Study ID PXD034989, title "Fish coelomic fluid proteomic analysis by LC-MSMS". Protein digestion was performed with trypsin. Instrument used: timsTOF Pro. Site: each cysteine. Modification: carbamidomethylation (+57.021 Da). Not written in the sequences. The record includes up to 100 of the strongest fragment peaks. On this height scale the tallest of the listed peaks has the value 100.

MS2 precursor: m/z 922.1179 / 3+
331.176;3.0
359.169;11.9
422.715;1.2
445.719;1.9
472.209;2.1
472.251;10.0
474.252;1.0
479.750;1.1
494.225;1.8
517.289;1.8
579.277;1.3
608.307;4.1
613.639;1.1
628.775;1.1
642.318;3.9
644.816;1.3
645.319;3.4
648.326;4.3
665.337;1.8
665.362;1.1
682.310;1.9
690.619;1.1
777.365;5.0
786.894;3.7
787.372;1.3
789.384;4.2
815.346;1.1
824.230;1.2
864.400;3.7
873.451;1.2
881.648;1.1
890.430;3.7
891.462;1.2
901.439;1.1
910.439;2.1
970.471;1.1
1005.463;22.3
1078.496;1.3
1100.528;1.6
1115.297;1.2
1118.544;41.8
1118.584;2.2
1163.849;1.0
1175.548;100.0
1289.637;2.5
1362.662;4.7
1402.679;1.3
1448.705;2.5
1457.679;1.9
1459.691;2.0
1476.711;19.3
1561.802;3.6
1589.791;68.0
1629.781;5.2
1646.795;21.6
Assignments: y4 (517.289), y5 +M (648.326), y6 +E (777.365), y7 +S (864.400), y9 +DV (1078.496), y10 +P (1175.548), y11^2 +I (644.816), y12 +N (1402.679), y14 +PF (1646.795), b4 (472.209), b6 +GI (642.318), b7 +F (789.384), b8 +T (890.430), b8^2 (445.719), b9 +D (1005.463), b10 +I (1118.544), b11^2 +P (608.307), b12 +F (1362.662), b13 +N (1476.711), b14 +I (1589.791), b16^2 +PD (901.439), y10-H2O^2 (579.277), y14-NH3 (1629.781), b9-H2O^2 (494.225), b10-H2O (1100.528), b13-NH3 (1459.691), b14-NH3^2 (786.894), a13 (1448.705), a14 (1561.802), internal PFN (359.169), internal IPFN (472.251)
Likeliest peptide: RAEDGIFTDIPFNIPDVSEMGVWR
Chance of being right: 0.99
Modified residues: none
Molecular formula: C124H186N32O38S
Error: -0.3 ppm
Explained intensity: 91%
Bonds covered: 16 of 23
Precursor neutral mass: 2763.332 Da
Order taken from the database: R1-D4, G5-I6, G21-R24